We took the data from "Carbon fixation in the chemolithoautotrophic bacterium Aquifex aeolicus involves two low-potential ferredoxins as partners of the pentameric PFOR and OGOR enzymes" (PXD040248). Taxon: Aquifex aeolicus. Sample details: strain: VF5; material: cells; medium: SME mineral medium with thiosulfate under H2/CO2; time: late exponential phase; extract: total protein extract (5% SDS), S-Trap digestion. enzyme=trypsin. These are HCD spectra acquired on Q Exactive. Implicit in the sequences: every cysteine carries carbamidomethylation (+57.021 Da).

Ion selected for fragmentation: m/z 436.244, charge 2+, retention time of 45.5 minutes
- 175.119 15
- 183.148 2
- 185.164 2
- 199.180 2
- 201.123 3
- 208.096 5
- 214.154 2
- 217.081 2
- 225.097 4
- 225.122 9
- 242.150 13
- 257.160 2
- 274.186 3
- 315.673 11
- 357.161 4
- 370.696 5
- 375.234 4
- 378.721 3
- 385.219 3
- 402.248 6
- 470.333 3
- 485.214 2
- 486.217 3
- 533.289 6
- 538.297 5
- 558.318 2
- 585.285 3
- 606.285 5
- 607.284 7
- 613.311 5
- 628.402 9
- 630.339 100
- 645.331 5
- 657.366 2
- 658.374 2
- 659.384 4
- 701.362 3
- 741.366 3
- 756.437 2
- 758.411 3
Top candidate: IQPMQVR (0.99)
Formula: C37H66N12O10S
Cleavages seen: 5 of 6
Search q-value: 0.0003
Protein's organism: Aquifex aeolicus
Neutral mass: 870.473 Da
Order taken from the database: I1-Q2
Identified fragments:
| m/z | ion |
|---|---|
| 175.119 | y1 |
| 214.154 | a2 |
| 225.122 | b2-NH3 |
| 242.150 | b2 |
| 257.160 | y2-NH3 |
| 274.186 | y2 |
| 315.673 | y5++ |
| 357.161 | internal QPM |
| 385.219 | y3-NH3 |
| 402.248 | y3 |
| 485.214 | internal QPMQ |
| 533.289 | y4 |
| 613.311 | y5-NH3 |
| 630.339 | y5 |
| 741.366 | y6-NH3 |